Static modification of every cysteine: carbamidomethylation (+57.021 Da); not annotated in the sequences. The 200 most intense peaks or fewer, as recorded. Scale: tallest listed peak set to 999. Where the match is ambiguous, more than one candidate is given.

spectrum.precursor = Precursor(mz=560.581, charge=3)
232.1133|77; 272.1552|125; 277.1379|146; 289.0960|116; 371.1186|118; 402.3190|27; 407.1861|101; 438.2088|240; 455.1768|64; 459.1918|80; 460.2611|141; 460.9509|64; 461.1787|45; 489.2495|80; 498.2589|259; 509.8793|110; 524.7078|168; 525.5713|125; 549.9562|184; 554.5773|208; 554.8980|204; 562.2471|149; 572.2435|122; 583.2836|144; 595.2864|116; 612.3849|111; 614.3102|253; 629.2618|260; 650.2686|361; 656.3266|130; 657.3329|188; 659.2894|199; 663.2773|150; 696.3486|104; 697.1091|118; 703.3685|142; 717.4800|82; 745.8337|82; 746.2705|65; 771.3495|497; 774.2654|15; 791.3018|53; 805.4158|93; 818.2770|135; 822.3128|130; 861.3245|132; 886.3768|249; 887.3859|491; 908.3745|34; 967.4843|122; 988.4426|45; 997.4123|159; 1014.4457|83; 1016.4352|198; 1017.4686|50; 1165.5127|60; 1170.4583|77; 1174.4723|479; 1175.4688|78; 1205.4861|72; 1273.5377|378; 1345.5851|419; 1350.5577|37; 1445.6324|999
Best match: SFTAVCQDDGTWHR (very high, 99%)
Chemical formula: C71H102N22O24S
Calculated mass: 1678.7158 Da
Matched intensity: 37%
Protein match: Complement C1r subcomponent (C1R, P00736)
Location: 353-366
Organism: Homo sapiens
Peak labels:
407.19  b4
498.26  y3
554.58  p-H2O+++
554.90  p-NH3+++
656.33  y5
771.35  y6
886.38  y7
997.41  y8-NH3
1014.45  y8
1174.47  y9
1175.47  y9 isotope
1273.54  y10
1350.56  b12-H2O
1445.63  y12

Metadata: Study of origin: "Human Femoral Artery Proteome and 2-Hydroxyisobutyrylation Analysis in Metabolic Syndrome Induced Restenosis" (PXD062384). The sample comes from Homo sapiens. The study examines how metabolic syndrome relates to restenosis after stenting in peripheral arterial disease, profiling the proteome and lysine 2-hydroxyisobutyrylation (Khib) in human femoral artery tissue. Whole-proteome and Khib-modified peptide analyses were performed on restenotic vessels from patients with and without metabolic syndrome. Digested with trypsin. The peptides were measured on timsTOF Pro. These are deconvoluted peaks, so an ion of higher charge, the precursor included, can appear at its 1+ m/z.